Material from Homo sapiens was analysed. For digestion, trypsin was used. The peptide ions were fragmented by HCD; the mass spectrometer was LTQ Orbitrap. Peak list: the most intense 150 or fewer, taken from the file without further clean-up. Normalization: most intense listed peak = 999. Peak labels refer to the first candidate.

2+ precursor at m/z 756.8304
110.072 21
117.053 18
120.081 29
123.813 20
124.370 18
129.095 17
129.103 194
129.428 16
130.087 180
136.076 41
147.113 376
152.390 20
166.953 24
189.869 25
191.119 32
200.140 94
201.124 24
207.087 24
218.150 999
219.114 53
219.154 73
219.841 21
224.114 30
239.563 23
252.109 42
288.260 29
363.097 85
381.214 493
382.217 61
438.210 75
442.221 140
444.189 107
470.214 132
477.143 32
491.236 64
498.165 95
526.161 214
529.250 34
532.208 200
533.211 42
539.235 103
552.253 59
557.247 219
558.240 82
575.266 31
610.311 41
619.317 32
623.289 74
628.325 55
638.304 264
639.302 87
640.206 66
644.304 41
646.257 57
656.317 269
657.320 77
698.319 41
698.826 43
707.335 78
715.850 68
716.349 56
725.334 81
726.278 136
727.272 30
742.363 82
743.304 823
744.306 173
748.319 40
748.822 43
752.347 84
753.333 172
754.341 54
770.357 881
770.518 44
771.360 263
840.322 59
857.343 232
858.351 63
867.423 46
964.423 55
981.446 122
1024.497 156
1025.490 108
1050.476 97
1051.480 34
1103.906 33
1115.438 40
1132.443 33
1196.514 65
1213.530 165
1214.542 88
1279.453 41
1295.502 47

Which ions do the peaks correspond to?
mz,ion
110.072,Imm-H
120.081,Imm-F
129.103,y1-H2O
130.087,y1-NH3
136.076,Imm-Y
147.113,y1
191.119,a2
200.140,y2-H2O
201.124,y2-NH3
218.150,y2
219.114,b2
219.154,y2 M+1
224.114,NH-CO internal
252.109,NH internal
363.097,PNC(+47.98) internal
381.214,y3
382.217,y3 M+1
438.210,NHSV internal
442.221,a4
470.214,b4
477.143,NPNC(+47.98) internal
491.236,b9 2+
526.161,PNC(+47.98)Y internal
529.250,a5
532.208,y4
533.211,y4 M+1
539.235,b5-H2O
557.247,b5
628.325,a6
638.304,b6-H2O
639.302,b6-H2O M+1
646.257,y5
656.317,b6
657.320,b6 M+1
726.278,y6-NH3
742.363,a7
743.304,y6
744.306,y6 M+1
748.319,precursor-NH3 2+
748.822,precursor-NH3 2+ M+1
752.347,b7-H2O
753.333,b7-NH3
754.341,b7-NH3 M+1
770.357,b7
771.360,b7 M+1
840.322,y7-NH3
857.343,y7
858.351,y7 M+1
867.423,b8
964.423,b9-NH3
981.446,b9
1132.443,b10
1295.502,b11

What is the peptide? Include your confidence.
{"FANHSVNPNC(+47.98)YAK": "good, 90%"}

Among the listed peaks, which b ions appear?
b2, b4, b5, b6, b7, b8, b9, b10 and b11.

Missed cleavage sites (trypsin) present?
There are none.

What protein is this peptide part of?
Histone-lysine N-methyltransferase EZH1 (EZH1, Q92800), residues 687 to 699; it is shared, with other genes numbering 1.